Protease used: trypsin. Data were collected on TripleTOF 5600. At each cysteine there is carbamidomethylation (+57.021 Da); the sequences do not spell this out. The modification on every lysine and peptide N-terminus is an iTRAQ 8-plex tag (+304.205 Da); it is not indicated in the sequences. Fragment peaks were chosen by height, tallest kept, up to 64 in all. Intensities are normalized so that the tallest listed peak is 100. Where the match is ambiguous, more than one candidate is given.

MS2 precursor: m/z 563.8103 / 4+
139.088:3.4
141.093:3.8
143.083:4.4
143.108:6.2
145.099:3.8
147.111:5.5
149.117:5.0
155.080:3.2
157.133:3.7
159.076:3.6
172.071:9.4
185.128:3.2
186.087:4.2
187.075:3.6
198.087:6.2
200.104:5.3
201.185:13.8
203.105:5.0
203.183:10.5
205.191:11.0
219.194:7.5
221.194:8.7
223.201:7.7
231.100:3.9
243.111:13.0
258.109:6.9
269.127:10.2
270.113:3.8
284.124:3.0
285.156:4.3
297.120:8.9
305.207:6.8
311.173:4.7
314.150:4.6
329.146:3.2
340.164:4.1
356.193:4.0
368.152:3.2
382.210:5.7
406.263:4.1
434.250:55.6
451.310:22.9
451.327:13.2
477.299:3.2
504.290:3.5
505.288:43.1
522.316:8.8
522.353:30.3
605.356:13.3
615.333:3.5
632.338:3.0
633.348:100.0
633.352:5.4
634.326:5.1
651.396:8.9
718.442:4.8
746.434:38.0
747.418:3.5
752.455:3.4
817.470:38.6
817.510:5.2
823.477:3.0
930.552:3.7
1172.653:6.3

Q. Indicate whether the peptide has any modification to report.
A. Modifications to report: none.

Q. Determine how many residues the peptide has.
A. 17 amino acid residues.

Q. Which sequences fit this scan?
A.
  EAQLALGNAAADATEAK, probability 99%

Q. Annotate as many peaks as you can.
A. 434.250 is b1; 505.288 is b2; 817.470 is b5; 746.434 is b4; 522.353 is y2; 451.310 is y1; 605.356 is a3; 172.071 is GN internal; 651.396 is y3; 258.109 is AAD internal; 1172.653 is b9; 633.352 is b3; 200.104 is AQ internal; 718.442 is a4; 143.083 is AA internal; 285.156 is LGN internal; 186.087 is NA internal; 406.263 is a1; 356.193 is ALGN internal; 930.552 is b6; 157.133 is LA-CO internal; 615.333 is b3-H2O; 752.455 is y4; 185.128 is LA internal; 329.146 is AAAD internal; 477.299 is a2; 823.477 is y5

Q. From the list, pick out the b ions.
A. b1, b2, b3, b4, b5, b6 and b9.

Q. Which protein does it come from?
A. Laminin subunit gamma 1 (LAMC1, A0ABI7WDT1), residues 1373 to 1389.

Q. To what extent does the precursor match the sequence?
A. The deviation from the calculated m/z of 563.8140 is -6.6 ppm.